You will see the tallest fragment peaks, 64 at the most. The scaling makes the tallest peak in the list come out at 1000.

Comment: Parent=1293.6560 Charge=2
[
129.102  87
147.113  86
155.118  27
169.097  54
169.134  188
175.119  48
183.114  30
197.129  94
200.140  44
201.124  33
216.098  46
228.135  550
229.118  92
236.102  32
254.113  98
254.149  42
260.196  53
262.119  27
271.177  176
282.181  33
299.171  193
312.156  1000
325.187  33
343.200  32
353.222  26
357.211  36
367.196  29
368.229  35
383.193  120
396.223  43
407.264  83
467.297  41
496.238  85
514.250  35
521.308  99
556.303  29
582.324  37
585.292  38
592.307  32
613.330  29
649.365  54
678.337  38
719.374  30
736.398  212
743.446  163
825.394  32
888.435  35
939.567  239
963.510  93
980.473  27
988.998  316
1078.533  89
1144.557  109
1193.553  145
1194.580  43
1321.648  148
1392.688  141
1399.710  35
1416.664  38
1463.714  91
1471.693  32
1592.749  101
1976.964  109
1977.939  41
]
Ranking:
  GGLAPVDPSSIEAAKDDQVSQNFIK (confident, 99%)
Monoisotopic mass: 2585.2973 Da
Intensity explained: 64%
Bond coverage: 13 of 24
From protein: D-lactate dehydratase (NCU06603, Q7S9R2)
Position in protein: 51-75
Neutral mass: 2585.297 Da
Residues the ladder does not order: G1-L3, V6-D7, P8-A13, A14-D16, Q18-V19
Fragment ions: 129.102 -> y1-H2O, 147.113 -> y1, 200.140 -> a3, 228.135 -> b3, 260.196 -> y2, 271.177 -> a4, 282.181 -> int. LAP, 299.171 -> b4, 312.156 -> int. PVD, 368.229 -> a5, 383.193 -> int. APVD, 396.223 -> b5, 407.264 -> y3, 496.238 -> int. PVDPS, 514.250 -> int. PSSIE, 521.308 -> y4, 592.307 -> b7-H2O, 649.365 -> y5, 719.374 -> y6-NH3, 736.398 -> y6, 888.435 -> y16-NH3²⁺, 963.510 -> y8, 980.473 -> y18-NH3²⁺, 988.998 -> y18²⁺, 1078.533 -> y9, 1144.557 -> y21²⁺, 1194.580 -> b13, 1392.688 -> y12, 1976.964 -> y18

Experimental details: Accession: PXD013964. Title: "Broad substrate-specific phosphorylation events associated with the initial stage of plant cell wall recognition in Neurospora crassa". The sample material stems from Neurospora crassa. The enzyme used for digestion was trypsin. Data were collected on Q Exactive.